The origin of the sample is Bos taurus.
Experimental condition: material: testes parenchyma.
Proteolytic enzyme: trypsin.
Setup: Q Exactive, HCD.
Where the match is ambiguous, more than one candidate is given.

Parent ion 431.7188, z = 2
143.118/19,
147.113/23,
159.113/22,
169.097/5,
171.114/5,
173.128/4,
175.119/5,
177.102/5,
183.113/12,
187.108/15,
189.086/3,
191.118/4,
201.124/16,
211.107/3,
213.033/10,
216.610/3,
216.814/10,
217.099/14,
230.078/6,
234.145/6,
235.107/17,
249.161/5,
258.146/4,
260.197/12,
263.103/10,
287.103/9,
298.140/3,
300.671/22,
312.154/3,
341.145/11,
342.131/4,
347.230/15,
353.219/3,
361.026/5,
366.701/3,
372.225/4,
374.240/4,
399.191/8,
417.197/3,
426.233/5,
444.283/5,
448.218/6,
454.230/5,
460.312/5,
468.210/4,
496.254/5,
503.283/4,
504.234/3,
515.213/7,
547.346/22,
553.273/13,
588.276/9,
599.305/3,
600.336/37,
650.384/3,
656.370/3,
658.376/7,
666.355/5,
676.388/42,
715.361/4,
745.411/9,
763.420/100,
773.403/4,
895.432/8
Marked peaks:
- y1, 147.113
- y2, 260.197
- y3, 374.240
- y4, 503.283
- y5, 600.336
- y5 2+, 300.671
- y6, 715.361
- b2, 263.103
- a2, 235.107
- int PEN, 341.145
- int DPE, 342.131
- int PENI, 454.230
What it could be:
1. FDPENIK (strong, 95%)
Elemental formula: C39H59N9O13; Theoretical neutral mass: 861.4232 Da; Explained intensity: 23%; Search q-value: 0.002; Residues the ladder does not order: none
Another precursor seems to contribute: VSESLSLK, 2+, precursor 431.75. Ions: b2 187.108, y3 347.230, y4 460.312, y5 547.346, y6 676.388, y7 763.420